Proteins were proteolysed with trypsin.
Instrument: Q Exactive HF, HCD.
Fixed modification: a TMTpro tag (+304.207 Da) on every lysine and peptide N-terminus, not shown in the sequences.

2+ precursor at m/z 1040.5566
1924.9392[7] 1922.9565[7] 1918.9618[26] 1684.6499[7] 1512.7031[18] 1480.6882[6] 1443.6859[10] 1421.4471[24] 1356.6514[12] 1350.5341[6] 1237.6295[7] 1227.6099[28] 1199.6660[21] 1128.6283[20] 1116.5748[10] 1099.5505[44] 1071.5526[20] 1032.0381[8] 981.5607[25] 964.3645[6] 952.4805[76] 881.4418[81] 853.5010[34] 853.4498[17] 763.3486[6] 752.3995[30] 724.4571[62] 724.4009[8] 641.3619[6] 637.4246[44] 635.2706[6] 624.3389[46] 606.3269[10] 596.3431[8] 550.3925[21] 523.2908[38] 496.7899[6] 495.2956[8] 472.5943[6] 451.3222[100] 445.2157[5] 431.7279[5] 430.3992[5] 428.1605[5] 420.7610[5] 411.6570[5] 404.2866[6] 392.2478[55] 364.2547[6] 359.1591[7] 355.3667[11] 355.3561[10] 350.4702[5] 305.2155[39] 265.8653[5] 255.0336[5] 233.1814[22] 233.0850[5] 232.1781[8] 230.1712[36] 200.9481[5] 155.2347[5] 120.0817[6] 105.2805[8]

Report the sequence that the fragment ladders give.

Precursor neutral mass is 2079.099 Da (m/z 1040.5566, charge state 2+).

We read the y series from the C-terminus, starting from water plus a proton (19.018):
y1 451.3222: +432.3044 = K(+304.21)
y2 550.3925: +99.0703 = V
y3 637.4246: +87.0321 = S
y4 724.4571: +87.0325 = S
y5 853.5010: +129.0439 = E
y6 981.5607: +128.0597 = Q
y7 1128.6283: +147.0676 = F
y8 1199.6660: +71.0377 = A
Difference between MH+ and the last y ion: 880.44 = an unresolved gap

Reading from the N-terminal end, the b series starts at a proton (1.007):
b1 392.2478: +391.2405 = S with the terminal +304.21
b2 523.2908: +131.0430 = M
b3 624.3389: +101.0481 = T
b4 752.3995: +128.0606 = Q
b5 881.4418: +129.0423 = E
b6 952.4805: +71.0387 = A
b7 1099.5505: +147.0700 = F
b8 1227.6099: +128.0594 = Q
b9 1356.6514: +129.0415 = E
b10 1443.6859: +87.0345 = S
Step from the final b ion to the whole peptide (MH+ - H2O): 618.41 = an unresolved gap

Assigned peptide SMTQEAFQESSVK, theoretical mass 2079.080 Da.

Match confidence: firm, 99%
Fragment annotation: 451.3222 -> y1+, 881.4418 -> b5+, 952.4805 -> b6+, 724.4571 -> y4+, 392.2478 -> b1+, 624.3389 -> b3+, 637.4246 -> y3+, 1099.5505 -> b7+, 305.2155 -> intact tag, 523.2908 -> b2+, 853.5010 -> y5+, 752.3995 -> b4+, 1227.6099 -> b8+, 981.5607 -> y6+, 1199.6660 -> y8+, 550.3925 -> y2+, 1128.6283 -> y7+, 1071.5526 -> a7+, 1512.7031 -> b11-H2O+, 853.4498 -> a5+, 1356.6514 -> b9+, 1443.6859 -> b10+, 606.3269 -> b3-H2O+, 495.2956 -> a2+, 724.4009 -> a4+, 596.3431 -> a3+, 1032.0381 -> prec-NH3++, 359.1591 -> int(TQE), 120.0817 -> imm(F), 364.2547 -> a1+